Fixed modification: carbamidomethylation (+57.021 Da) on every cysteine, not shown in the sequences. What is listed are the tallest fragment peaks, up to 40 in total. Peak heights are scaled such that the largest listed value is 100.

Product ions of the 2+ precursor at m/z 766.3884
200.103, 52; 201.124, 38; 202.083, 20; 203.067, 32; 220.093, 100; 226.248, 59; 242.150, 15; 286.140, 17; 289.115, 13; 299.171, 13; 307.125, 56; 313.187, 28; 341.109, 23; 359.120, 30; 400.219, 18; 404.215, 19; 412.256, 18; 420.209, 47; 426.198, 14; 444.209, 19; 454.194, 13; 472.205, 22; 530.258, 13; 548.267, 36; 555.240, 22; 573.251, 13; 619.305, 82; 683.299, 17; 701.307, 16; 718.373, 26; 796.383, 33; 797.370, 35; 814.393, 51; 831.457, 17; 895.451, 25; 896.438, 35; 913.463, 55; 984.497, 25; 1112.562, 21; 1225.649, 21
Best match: EDNLTQLVAQLSSN
Probability correct: 0.99
PTMs: none; Elemental formula: C63H106N18O26; Calculated monoisotopic mass: 1530.7526 Da; Error: +6.3 ppm; Share of listed intensity explained: 91%; Stretches of unproven order: E1-N3, S13-N14
Identified fragments: 200.103: internal AQ | 201.124: internal LS | 202.083: y2-H2O | 203.067: y2-NH3 | 220.093: y2 | 242.150: internal QL | 289.115: y3-H2O | 299.171: internal VAQ | 307.125: y3 | 313.187: internal AQL | 341.109: b3-H2O | 359.120: b3 | 400.219: internal AQLS | 412.256: internal QLVA | 420.209: y4 | 444.209: a4 | 454.194: b4-H2O | 472.205: b4 | 530.258: y5-H2O | 548.267: y5 | 555.240: b5-H2O | 573.251: b5 | 619.305: y6 | 683.299: b6-H2O | 701.307: b6 | 718.373: y7 | 796.383: b7-H2O | 797.370: b7-NH3 | 814.393: b7 | 831.457: y8 | 895.451: b8-H2O | 896.438: b8-NH3 | 913.463: b8 | 984.497: b9 | 1112.562: b10 | 1225.649: b11

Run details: In terms of species, the sample is from Arabidopsis thaliana. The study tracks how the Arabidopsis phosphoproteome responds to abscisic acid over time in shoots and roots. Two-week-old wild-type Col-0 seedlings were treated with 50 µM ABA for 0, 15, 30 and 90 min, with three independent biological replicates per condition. Experimental condition: strain: Col-0; genotype: wild type; material: shoot; treatment: abscisic acid (ABA); dose: 50 µM; time: 90 min; extract: phosphopeptide enrichment (HAMMOC). Protease used: trypsin. The instrument was Q Exactive, and the fragmentation method was HCD.